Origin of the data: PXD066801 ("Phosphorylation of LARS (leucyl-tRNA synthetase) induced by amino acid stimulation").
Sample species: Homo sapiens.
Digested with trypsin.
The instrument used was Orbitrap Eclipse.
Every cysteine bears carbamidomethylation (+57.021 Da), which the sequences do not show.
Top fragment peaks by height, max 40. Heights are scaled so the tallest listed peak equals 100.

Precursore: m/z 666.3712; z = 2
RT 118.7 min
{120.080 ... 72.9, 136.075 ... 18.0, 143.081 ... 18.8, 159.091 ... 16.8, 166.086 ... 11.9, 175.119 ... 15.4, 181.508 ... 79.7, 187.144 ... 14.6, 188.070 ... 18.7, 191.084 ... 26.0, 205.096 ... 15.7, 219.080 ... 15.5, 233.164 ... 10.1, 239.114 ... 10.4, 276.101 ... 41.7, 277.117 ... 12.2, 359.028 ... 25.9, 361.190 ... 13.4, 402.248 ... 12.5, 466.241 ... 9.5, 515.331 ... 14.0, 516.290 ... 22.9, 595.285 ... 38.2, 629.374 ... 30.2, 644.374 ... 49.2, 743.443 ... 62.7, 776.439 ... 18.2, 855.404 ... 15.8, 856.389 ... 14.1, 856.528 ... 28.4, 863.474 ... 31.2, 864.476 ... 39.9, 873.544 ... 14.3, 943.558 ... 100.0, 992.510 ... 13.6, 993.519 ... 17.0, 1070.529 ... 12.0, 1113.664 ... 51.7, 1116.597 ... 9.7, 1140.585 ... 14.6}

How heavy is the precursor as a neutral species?
By the relation M = (m/z − 1.00728) × 2, M is 1330.728 Da.

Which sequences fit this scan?
SMGLSLVELAVGR
Conf.: secure

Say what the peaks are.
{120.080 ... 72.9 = unknown, 136.075 ... 18.0 = unknown, 143.081 ... 18.8 = unknown, 159.091 ... 16.8 = unknown, 166.086 ... 11.9 = unknown, 175.119 ... 15.4 = y1, 181.508 ... 79.7 = unknown, 187.144 ... 14.6 = unknown, 188.070 ... 18.7 = unknown, 191.084 ... 26.0 = a2, 205.096 ... 15.7 = unknown, 219.080 ... 15.5 = b2, 233.164 ... 10.1 = unknown, 239.114 ... 10.4 = unknown, 276.101 ... 41.7 = b3, 277.117 ... 12.2 = unknown, 359.028 ... 25.9 = unknown, 361.190 ... 13.4 = unknown, 402.248 ... 12.5 = y4, 466.241 ... 9.5 = unknown, 515.331 ... 14.0 = y5, 516.290 ... 22.9 = unknown, 595.285 ... 38.2 = unknown, 629.374 ... 30.2 = unknown, 644.374 ... 49.2 = y6, 743.443 ... 62.7 = y7, 776.439 ... 18.2 = unknown, 855.404 ... 15.8 = unknown, 856.389 ... 14.1 = unknown, 856.528 ... 28.4 = y8, 863.474 ... 31.2 = unknown, 864.476 ... 39.9 = unknown, 873.544 ... 14.3 = unknown, 943.558 ... 100.0 = y9, 992.510 ... 13.6 = unknown, 993.519 ... 17.0 = unknown, 1070.529 ... 12.0 = unknown, 1113.664 ... 51.7 = y11, 1116.597 ... 9.7 = unknown, 1140.585 ... 14.6 = unknown}